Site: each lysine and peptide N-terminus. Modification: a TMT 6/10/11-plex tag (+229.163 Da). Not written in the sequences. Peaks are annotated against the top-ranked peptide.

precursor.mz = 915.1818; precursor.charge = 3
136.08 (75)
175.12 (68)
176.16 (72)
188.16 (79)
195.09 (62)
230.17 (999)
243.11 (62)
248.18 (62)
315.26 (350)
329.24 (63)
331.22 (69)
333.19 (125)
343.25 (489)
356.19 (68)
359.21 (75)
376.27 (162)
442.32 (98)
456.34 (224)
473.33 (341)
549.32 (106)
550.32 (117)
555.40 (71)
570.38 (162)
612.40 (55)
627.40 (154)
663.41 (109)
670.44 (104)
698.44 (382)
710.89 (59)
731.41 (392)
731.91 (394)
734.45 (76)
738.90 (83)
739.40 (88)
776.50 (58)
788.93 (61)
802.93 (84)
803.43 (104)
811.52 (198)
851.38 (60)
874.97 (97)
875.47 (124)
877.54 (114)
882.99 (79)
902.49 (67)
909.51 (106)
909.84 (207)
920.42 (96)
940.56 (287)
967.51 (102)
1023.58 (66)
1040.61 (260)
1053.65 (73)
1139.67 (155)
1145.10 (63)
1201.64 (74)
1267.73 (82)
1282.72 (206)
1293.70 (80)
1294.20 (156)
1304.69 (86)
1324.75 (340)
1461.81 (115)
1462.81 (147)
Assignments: {"imm(Y)": 136.08, "int. HG": 195.09, "tag ion": 230.17, "int. NGA": 243.11, "a1": 315.26, "b1": 343.25, "int. INGA": 356.19, "y1": 376.27, "b2": 456.34, "y2": 473.33, "b3": 570.38, "y3-NH3": 612.40, "b4": 627.40, "a5": 670.44, "b5": 698.44, "y10²⁺": 731.41, "y10²⁺ isotope": 731.91, "b12²⁺": 738.90, "b12²⁺ isotope": 739.40, "y4": 776.50, "y11²⁺": 788.93, "b13²⁺": 802.93, "b13²⁺ isotope": 803.43, "b6": 811.52, "y5": 877.54, "y13²⁺": 902.49, "precursor-NH3³⁺": 909.51, "precursor-NH3³⁺ isotope": 909.84, "b7": 940.56, "y6-NH3": 1023.58, "y6": 1040.61, "b8": 1053.65, "y7": 1139.67, "y8": 1267.73, "b10": 1282.72, "y9": 1324.75, "y10": 1461.81, "y10 isotope": 1462.81}
Proposed sequence: IINGAIELNDHGQVYTFRPK
Certainty: 99%
Could also be: none
Molecular formula: C119[13C]8H201N31[15N]2O34 | Precursor error: +0.5 ppm | Explained intensity: 77% | Order taken from the database: F17-R18

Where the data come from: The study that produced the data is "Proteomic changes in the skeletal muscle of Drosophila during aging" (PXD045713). The sample was taken from Drosophila melanogaster. The enzyme used for digestion was trypsin. Peptides were fragmented with HCD and the spectra were recorded on Orbitrap Fusion.